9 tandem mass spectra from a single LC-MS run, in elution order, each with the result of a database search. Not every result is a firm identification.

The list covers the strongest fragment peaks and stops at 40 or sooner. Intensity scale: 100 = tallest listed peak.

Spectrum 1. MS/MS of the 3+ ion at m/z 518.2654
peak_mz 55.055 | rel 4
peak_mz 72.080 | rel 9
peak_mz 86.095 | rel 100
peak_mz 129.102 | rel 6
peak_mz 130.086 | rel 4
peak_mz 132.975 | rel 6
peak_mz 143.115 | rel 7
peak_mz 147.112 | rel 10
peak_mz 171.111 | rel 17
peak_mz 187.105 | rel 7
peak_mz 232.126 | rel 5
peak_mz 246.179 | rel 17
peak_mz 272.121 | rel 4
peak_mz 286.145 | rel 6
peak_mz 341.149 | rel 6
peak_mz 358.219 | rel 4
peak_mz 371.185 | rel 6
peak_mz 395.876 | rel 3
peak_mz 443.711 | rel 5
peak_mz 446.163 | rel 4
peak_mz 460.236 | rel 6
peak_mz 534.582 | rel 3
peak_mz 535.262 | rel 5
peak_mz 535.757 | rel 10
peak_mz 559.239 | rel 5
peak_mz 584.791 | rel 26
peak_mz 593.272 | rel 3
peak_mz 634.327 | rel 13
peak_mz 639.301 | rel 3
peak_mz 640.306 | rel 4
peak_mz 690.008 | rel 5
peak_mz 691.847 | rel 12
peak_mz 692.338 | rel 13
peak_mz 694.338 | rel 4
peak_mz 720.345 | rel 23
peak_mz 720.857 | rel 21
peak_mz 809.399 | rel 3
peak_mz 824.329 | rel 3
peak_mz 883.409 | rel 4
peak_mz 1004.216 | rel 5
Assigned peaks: 147.112 (y_1), 246.179 (y_2), 883.409 (y_7), 535.262 (y_9^2), 584.791 (y_10^2), 634.327 (y_11^2), 691.847 (y_12^2), 720.345 (y_13^2), 171.111 (b_2), 286.145 (b_3), 129.102 (y_1-18), 130.086 (y_1-17), 143.115 (a_2), 72.080 (imm(V)), 86.095 (imm(L/I))
What it could be:
1. LGDVVSVHQC[Carbamidomethyl]PDVK (prob. 99%)

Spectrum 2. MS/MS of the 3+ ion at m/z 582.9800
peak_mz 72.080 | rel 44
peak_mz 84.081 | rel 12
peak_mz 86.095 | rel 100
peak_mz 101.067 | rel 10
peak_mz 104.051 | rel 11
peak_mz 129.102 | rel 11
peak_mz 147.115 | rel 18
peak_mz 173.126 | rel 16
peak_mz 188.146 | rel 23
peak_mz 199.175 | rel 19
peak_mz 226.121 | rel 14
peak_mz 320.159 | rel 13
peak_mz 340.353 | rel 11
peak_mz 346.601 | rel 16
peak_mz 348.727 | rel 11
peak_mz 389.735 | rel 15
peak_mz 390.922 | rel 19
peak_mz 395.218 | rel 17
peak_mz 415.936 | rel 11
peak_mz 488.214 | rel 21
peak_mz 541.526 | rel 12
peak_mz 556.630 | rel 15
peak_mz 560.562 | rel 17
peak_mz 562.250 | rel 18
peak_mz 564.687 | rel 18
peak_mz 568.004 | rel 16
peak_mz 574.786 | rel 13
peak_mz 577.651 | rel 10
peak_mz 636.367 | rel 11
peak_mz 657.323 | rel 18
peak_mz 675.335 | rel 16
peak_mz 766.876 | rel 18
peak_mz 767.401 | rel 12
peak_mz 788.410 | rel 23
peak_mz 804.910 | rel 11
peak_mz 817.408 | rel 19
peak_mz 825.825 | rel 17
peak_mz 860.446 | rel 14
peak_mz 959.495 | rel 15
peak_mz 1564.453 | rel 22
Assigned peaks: 147.115 (y_1), 562.250 (y_6), 675.335 (y_7), 788.410 (y_8), 860.446 (b_8), 959.495 (b_9), 129.102 (y_1-18), 657.323 (y_7-18), 173.126 (a_2), 72.080 (imm(V)), 84.081 (imm(K-17)), 86.095 (imm(L/I))
What it could be:
1. VTISKDDTVILDGAGDK (prob. 90%)

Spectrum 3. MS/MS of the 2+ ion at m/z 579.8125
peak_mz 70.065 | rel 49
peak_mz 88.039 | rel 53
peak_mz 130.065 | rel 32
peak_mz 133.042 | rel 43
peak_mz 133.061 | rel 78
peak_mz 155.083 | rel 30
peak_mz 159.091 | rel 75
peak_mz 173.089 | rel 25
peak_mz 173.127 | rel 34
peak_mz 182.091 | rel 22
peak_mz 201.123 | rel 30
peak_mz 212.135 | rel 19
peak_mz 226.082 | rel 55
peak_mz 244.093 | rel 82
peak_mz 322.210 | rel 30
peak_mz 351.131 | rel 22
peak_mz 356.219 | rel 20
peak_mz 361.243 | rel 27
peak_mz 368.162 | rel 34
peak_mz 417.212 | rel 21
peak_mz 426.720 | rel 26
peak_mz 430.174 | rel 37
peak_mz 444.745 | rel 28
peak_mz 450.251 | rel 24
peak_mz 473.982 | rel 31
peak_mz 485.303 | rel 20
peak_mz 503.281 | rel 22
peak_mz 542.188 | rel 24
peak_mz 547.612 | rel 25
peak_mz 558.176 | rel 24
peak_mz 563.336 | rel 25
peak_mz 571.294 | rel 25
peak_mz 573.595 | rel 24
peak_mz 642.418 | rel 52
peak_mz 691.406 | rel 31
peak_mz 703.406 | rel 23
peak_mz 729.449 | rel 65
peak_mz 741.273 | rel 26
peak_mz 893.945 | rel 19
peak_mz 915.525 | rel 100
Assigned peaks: 361.243 (y_3), 642.418 (y_6), 729.449 (y_7), 915.525 (y_8), 244.093 (b_2), 430.174 (b_3), 356.219 (y_7-18^2), 226.082 (b_2-18), 88.039 (a_1), 571.294 (parent-17^2), 70.065 (imm(P)), 159.091 (imm(W))
What it could be:
1. DQWSPALTLK (prob. 90%)

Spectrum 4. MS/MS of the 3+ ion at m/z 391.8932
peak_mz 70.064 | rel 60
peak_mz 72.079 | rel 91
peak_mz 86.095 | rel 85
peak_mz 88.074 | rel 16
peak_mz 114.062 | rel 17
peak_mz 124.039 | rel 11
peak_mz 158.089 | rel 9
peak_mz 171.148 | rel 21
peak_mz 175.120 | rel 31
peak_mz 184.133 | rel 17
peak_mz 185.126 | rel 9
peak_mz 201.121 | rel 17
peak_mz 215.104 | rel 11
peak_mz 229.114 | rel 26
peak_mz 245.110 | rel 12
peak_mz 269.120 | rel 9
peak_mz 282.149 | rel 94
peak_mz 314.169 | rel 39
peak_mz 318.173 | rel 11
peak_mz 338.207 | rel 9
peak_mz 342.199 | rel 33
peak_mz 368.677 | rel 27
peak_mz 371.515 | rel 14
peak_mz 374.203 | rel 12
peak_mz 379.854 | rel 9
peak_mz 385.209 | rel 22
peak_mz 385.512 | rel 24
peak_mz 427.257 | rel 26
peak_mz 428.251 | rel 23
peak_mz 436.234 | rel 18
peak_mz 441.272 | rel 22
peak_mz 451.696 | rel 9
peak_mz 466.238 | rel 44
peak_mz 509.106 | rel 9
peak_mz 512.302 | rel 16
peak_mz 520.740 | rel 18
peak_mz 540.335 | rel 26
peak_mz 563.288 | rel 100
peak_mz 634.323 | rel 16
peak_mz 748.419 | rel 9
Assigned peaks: 175.120 (y_1), 466.238 (y_3), 563.288 (y_4), 282.149 (y_4^2), 634.323 (y_5), 374.203 (y_6^2), 314.169 (b_3), 427.257 (b_4), 540.335 (b_5), 158.089 (y_1-17), 171.148 (a_2), 185.126 (int. LA), 342.199 (int. DLL), 70.064 (imm(P)), 72.079 (imm(V)), 86.095 (imm(L/I))
What it could be:
1. VVDLLAPYQR (prob. 99%)

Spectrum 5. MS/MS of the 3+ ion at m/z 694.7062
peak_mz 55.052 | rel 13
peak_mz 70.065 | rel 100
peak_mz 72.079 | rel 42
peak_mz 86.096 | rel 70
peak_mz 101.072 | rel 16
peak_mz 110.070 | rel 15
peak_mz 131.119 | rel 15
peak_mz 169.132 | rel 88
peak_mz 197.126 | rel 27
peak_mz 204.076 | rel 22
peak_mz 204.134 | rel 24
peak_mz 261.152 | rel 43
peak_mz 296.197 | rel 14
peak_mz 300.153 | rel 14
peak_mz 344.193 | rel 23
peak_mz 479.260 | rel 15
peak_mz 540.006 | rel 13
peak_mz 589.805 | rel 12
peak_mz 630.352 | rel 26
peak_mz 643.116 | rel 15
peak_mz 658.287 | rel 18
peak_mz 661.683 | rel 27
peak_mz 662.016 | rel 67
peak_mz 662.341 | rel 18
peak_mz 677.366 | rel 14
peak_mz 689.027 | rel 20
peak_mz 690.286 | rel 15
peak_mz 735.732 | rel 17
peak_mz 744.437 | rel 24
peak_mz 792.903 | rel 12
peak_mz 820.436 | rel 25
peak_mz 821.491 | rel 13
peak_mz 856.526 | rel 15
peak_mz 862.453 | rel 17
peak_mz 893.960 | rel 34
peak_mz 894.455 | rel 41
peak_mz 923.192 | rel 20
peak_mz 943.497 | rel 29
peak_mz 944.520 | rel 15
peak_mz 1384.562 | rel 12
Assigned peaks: 204.134 (y_2), 261.152 (y_3), 630.352 (y_7), 856.526 (y_9), 820.436 (y_16^2), 893.960 (y_17^2), 943.497 (y_18^2), 661.683 (y_19^3), 197.126 (b_2), 296.197 (b_3), 169.132 (a_2), 689.027 (parent-17^3), 70.065 (imm(P)), 72.079 (imm(V)), 86.096 (imm(L/I)), 101.072 (imm(Q)), 110.070 (imm(H)), 894.455 (y_17^2 isotope)
What it could be:
1. VPVFGIC[Carbamidomethyl]MGHQLLGQALGGK (prob. 90%)

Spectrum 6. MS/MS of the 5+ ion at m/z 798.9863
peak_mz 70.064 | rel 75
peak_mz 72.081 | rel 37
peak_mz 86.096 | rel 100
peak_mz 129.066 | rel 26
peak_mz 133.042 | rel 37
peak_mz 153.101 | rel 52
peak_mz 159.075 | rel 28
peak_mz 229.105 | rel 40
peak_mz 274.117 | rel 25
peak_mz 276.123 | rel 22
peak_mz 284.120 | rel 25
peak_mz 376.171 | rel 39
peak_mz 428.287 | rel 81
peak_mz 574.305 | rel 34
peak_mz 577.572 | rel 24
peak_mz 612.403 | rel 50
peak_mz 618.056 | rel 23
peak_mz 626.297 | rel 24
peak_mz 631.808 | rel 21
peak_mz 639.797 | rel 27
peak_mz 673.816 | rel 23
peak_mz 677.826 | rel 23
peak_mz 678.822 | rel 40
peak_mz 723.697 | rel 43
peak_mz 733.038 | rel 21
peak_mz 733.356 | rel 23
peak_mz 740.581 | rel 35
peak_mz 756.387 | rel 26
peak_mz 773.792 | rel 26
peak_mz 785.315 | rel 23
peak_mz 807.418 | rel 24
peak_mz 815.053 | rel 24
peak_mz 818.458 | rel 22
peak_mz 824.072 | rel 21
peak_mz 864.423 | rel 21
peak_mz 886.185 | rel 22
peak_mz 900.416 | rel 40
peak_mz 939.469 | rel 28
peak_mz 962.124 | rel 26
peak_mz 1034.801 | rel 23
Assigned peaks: 428.287 (y_4), 612.403 (y_6), 939.469 (y_25^3), 284.120 (b_3), 159.075 (a_2), 70.064 (imm(P)), 72.081 (imm(V)), 86.096 (imm(L/I)), 133.042 (imm(C(cam)))
What it could be:
1. DAPM[Oxidation]FVVGVNEHEYKPELNVVSNASC[Carbamidomethyl]TTNC[Carbamidomethyl]LAPLAK (prob. 55%)

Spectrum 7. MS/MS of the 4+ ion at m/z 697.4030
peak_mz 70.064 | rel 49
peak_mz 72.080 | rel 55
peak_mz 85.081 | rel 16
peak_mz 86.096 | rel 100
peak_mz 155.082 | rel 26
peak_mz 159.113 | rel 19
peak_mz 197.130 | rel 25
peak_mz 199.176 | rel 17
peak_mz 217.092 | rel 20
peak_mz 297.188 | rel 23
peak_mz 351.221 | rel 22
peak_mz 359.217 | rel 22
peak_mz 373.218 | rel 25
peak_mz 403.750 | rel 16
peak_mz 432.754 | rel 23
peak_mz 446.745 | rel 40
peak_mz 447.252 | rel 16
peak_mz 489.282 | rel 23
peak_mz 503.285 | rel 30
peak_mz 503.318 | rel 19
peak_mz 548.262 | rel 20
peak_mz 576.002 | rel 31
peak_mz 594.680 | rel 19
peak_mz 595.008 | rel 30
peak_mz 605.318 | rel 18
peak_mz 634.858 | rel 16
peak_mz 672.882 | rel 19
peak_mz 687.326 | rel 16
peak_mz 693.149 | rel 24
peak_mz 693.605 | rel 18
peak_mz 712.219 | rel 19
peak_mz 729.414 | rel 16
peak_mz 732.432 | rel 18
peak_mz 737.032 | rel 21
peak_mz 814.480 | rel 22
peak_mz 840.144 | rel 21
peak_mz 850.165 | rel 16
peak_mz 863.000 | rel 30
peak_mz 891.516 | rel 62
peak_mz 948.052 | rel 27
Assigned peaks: 672.882 (y_12^2), 729.414 (y_13^2), 814.480 (y_15^2), 863.000 (y_16^2), 891.516 (y_17^2), 594.680 (y_17^3), 948.052 (y_18^2), 850.165 (y_24^3), 446.745 (b_8^2), 503.285 (b_9^2), 373.218 (b_7-18^2), 693.149 (parent-17^4), 155.082 (int. GP), 70.064 (imm(P)), 72.080 (imm(V)), 86.096 (imm(L/I))
What it could be:
1. THKPLSVELGPGILGTIFDGIQRPLK (prob. 90%)

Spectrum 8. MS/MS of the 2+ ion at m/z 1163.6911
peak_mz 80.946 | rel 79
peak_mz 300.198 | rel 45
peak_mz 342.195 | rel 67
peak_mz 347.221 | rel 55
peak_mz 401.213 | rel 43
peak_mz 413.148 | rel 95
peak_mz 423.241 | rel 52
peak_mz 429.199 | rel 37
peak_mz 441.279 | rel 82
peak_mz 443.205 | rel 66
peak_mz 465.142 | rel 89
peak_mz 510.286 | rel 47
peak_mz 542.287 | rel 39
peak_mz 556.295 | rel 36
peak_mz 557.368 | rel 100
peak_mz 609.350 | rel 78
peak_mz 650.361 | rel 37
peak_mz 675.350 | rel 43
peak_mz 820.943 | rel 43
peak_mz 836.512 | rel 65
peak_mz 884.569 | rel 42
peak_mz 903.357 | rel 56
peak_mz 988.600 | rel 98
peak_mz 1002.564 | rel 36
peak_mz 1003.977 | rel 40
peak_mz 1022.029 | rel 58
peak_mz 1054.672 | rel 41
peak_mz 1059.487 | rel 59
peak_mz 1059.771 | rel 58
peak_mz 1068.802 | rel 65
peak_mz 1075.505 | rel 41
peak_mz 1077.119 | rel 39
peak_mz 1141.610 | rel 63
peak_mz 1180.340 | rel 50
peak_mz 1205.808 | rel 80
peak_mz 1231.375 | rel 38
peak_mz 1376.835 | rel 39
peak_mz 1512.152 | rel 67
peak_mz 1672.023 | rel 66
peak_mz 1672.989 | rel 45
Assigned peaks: 557.368 (y_5), 884.569 (y_8), 1054.672 (y_10), 1376.835 (y_14), 1672.023 (y_17), 836.512 (y_17^2), 441.279 (b_4), 556.295 (b_5), 429.199 (int. DVDV)
What it could be:
1. LIDVDVPVVGGHAGITILPLLSK (prob. 90%)

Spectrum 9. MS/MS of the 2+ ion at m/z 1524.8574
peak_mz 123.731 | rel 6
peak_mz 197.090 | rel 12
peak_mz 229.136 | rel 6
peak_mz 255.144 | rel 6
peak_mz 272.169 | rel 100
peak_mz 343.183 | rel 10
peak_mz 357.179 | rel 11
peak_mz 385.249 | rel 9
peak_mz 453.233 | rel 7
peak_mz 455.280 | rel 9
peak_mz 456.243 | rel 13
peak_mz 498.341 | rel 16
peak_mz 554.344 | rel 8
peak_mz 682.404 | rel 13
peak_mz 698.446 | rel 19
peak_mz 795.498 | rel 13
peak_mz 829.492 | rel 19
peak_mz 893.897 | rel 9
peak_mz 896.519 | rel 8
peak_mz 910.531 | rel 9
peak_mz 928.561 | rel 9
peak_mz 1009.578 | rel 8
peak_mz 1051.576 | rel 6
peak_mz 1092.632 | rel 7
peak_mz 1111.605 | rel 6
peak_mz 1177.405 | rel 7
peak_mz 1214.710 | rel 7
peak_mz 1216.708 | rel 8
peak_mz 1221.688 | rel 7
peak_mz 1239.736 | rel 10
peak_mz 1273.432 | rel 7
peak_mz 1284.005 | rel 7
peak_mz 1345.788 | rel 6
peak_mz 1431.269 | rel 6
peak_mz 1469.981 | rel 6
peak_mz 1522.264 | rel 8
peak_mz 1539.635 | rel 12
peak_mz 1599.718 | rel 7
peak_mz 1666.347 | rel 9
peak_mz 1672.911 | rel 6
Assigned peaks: 272.169 (y_2), 385.249 (y_3), 498.341 (y_4), 698.446 (y_6), 829.492 (y_7), 928.561 (y_8), 1214.710 (y_12), 456.243 (b_4), 682.404 (b_6), 795.498 (b_7), 910.531 (b_8), 1009.578 (b_9), 255.144 (y_2-17), 1092.632 (b_10-18)
What it could be:
1. VQDLLLLDVTPLSQGLETAGGVMTVLIPR (prob. 90%)

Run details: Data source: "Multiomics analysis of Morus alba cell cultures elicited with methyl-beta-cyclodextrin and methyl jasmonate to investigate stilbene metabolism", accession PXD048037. The sample under study is from Morus alba. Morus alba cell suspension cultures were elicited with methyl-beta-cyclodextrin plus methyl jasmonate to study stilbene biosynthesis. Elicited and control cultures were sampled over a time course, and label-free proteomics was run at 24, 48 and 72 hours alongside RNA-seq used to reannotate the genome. Digestion: trypsin. Peptides were fragmented with CID and the spectra were recorded on 6550 iFunnel Q-TOF LC/MS.